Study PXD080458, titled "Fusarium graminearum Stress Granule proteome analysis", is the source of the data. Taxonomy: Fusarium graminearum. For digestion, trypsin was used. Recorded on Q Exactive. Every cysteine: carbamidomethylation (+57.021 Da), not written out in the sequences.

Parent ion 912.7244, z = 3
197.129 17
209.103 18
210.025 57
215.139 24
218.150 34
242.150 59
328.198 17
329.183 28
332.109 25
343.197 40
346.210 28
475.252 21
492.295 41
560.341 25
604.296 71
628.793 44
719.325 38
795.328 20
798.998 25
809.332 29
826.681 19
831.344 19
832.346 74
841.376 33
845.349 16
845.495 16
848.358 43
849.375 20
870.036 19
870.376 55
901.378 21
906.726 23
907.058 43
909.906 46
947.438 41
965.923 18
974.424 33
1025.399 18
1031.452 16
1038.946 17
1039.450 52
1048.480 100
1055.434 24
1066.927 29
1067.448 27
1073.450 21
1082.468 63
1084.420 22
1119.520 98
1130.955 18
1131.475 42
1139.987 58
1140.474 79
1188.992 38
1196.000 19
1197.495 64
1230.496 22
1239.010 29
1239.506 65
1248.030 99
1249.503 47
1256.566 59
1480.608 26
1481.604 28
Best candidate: GAITDDSEEHSNSHHATVEDEEQAK
Match probability: 99%
Alternative assignments: none in contention
Elemental formula: C109H166N34O49 | Error: -1.1 ppm | Protein match: SHSP domain-containing protein (FUG_LOCUS257723, A0A2H3G6S0) | Protein's organism: Gibberella zeae | Neutral mass: 2735.151 Da | Order taken from the database: G1-I3, S11-H14, A24-K25
Ions assigned:
197.129 17 int IT-H2O
209.103 18 int HA
210.025 57 unknown
215.139 24 int IT
218.150 34 y2+
242.150 59 b3+
328.198 17 y3-H2O+
329.183 28 y3-NH3+
332.109 25 int TDD
343.197 40 b4+
346.210 28 y3+
475.252 21 y4+
492.295 41 unknown
560.341 25 unknown
604.296 71 y5+
628.793 44 y11++
719.325 38 y6+
795.328 20 unknown
798.998 25 unknown
809.332 29 b15++
826.681 19 unknown
831.344 19 y7-NH3+
832.346 74 y22+++
841.376 33 y15++
845.349 16 unknown
845.495 16 unknown
848.358 43 y7+
849.375 20 unknown
870.036 19 unknown
870.376 55 unknown
901.378 21 y16-NH3++
906.726 23 prec-H2O+++
907.058 43 prec-NH3+++
909.906 46 y16++
947.438 41 y8+
965.923 18 y17-NH3++
974.424 33 y17++
1025.399 18 unknown
1031.452 16 y9-NH3+
1038.946 17 y18++
1039.450 52 unknown
1048.480 100 y9+
1055.434 24 b10+
1066.927 29 b20++
1067.448 27 unknown
1073.450 21 y19-H2O++
1082.468 63 y19++
1084.420 22 unknown
1119.520 98 y10+
1130.955 18 y20-H2O++
1131.475 42 b21++
1139.987 58 y20++
1140.474 79 unknown
1188.992 38 y21-NH3++
1196.000 19 b22++
1197.495 64 y21++
1230.496 22 unknown
1239.010 29 y22-H2O++
1239.506 65 y22-NH3++
1248.030 99 y22++
1249.503 47 unknown
1256.566 59 y11+
1480.608 26 b14+
1481.604 28 b14+ isotope